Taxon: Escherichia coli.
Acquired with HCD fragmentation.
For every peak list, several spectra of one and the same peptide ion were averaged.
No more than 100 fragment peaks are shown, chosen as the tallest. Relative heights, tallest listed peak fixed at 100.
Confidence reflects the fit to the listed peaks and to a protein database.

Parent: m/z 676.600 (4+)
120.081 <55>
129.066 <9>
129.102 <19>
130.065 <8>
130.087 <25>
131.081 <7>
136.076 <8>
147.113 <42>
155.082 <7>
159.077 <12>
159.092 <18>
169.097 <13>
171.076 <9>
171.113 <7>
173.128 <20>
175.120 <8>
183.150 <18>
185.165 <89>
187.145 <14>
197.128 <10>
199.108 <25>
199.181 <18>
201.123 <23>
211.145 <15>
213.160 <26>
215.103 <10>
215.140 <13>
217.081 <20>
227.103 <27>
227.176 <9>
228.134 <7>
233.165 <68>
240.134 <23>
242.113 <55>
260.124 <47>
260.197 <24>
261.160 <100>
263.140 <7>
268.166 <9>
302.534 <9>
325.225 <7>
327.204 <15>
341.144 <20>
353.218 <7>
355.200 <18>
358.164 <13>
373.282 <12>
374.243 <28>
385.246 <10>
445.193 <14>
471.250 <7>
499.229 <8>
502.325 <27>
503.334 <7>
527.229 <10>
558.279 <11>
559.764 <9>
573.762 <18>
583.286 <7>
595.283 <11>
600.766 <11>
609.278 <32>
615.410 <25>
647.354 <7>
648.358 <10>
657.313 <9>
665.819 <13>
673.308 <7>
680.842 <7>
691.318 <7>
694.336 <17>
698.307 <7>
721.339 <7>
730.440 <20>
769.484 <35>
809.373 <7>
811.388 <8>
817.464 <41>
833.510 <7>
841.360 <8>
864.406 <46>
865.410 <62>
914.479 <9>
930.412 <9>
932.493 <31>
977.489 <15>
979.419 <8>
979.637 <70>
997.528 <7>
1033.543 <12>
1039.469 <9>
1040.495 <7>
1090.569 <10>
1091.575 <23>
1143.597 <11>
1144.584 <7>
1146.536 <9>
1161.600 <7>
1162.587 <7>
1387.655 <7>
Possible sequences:
  VLPENWWQHPAALGATDSDIEIIK (confidence 90%)
Mods: none
Intensity explained: 31%
Fragment assignments: 129.102 y1-H2O | 130.087 y1-NH3 | 147.113 y1 | 159.092 W immonium | 185.165 a2 | 187.145 y3^2+ | 213.160 b2 | 240.134 int. PAA | 260.197 y2 | 341.144 int. PEN | 353.218 int. PAAL | 358.164 int. DIE | 373.282 y3 | 445.193 int. SDIE | 471.250 int. DIEI | 502.325 y4 | 503.334 y4 iso1 | 527.229 int. PENW | 615.410 y5 | 730.440 y6 | 817.464 y7 | 841.360 int. PENWWQ | 914.479 y8-H2O | 932.493 y8 | 1033.543 y9 | 1143.597 y11-H2O | 1144.584 y11-NH3 | 1161.600 y11 | 1162.587 y11 iso1